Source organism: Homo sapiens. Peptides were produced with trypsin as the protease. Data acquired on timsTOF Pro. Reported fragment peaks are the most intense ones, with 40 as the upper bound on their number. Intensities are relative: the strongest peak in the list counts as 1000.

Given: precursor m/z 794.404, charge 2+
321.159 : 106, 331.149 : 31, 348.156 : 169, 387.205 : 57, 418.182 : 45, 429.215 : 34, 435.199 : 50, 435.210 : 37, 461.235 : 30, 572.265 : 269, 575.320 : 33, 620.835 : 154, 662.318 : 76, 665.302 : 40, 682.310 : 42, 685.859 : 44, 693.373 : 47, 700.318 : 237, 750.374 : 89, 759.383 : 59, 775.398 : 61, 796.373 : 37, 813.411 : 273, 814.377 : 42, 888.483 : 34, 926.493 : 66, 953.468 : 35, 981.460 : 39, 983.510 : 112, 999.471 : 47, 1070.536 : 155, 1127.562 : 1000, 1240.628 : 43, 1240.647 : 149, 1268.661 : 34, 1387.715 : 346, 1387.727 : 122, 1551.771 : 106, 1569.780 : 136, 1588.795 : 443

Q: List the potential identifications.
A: AEFLGSGLLQHNC[Propionamide]K
Match confidence: 0.99
Could also be: n/a

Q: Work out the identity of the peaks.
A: y2 (321.159), b3 (348.156), y3-NH3 (418.182), y3 (435.199), b4 (461.235), y4 (572.265), y11++ (620.835), b7 (662.318), y5 (700.318), y13-NH3++ (750.374), b8 (775.398), y6-NH3 (796.373), y6 (813.411), b9 (888.483), y7 (926.493), y8 (983.510), y9 (1070.536), y10 (1127.562), y11 (1240.647), y12 (1387.715)

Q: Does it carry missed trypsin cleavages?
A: None were missed.

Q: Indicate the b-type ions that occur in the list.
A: b3, b4, b7, b8 and b9.

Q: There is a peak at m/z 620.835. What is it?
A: The peak at m/z 620.835 belongs to y11++, i.e. the last 11 residues (LGSGLLQHNCK), charge 2+.